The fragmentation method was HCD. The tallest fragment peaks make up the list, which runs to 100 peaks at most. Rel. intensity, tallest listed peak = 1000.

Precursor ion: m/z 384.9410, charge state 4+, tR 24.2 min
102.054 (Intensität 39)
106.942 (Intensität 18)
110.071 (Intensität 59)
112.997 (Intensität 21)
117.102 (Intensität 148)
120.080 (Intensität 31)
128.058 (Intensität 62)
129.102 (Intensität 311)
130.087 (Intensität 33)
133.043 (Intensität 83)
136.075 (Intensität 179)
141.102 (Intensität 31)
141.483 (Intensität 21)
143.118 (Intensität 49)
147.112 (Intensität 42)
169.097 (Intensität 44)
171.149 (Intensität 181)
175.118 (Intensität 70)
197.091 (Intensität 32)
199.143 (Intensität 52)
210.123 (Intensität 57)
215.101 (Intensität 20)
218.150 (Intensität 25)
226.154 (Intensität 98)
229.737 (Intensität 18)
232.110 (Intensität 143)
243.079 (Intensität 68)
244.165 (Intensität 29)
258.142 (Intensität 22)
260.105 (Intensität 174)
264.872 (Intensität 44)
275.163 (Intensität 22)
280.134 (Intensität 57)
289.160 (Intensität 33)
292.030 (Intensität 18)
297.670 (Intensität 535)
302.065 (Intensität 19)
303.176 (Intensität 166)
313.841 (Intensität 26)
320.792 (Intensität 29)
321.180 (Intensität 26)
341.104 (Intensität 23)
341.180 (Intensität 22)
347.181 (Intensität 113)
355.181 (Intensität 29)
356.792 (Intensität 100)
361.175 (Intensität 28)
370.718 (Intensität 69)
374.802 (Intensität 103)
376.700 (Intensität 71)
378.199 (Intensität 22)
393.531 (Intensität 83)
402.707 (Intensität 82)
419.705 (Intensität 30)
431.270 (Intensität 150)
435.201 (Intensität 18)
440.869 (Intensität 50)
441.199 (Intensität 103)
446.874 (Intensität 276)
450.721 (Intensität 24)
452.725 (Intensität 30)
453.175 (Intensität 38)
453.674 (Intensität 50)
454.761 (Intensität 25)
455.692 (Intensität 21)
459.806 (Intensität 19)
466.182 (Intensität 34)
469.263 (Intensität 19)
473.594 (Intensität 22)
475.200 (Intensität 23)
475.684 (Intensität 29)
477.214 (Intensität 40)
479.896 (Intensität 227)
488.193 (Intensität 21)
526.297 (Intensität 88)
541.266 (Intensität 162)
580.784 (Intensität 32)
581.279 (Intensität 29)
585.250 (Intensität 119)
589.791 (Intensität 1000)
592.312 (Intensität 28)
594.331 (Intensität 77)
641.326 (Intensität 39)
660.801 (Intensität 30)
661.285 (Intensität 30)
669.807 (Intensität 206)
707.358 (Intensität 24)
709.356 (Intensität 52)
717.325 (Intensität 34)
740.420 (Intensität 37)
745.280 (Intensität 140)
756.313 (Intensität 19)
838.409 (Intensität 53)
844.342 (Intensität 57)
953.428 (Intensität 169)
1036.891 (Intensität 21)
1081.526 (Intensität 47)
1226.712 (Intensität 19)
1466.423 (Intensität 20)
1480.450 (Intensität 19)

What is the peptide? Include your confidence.
VVC[Carbamidomethyl]PKDEDYKQR
Confidence: very high

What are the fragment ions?
y1 175.118 | y2 303.176 | y3 431.270 | y4 594.331 | y4(2+) 297.670 | y5 709.356 | y5(2+) 355.181 | y6 838.409 | y6(2+) 419.705 | y6(3+) 280.134 | y7 953.428 | y7(2+) 477.214 | y8 1081.526 | y8(2+) 541.266 | y8(3+) 361.175 | y9(2+) 589.791 | y9(3+) 393.531 | y10(2+) 669.807 | y10(3+) 446.874 | y11(3+) 479.896 | b2 199.143 | y4-NH3(2+) 289.160 | y9-H2O(2+) 580.784 | y9-NH3(2+) 581.279 | y10-H2O(2+) 660.801 | y10-NH3(2+) 661.285 | a2 171.149 | internal-PK 226.154 | internal-VC[Carbamidomethyl]-CO 232.110 | internal-VC[Carbamidomethyl] 260.105 | internal-PKD 341.180 | internal-KDED 488.193 | internal-PKDED 585.250 | Imm-E 102.054 | Imm-C(cam) 133.043 | Imm-Y 136.075

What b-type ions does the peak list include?
b2.

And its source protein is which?
Heterogeneous nuclear ribonucleoprotein U (HNRNPU, Q00839), residues 605 to 616.

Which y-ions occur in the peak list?
y1, y2, y3, y4, y5, y6, y7, y8, y9, y10 and y11.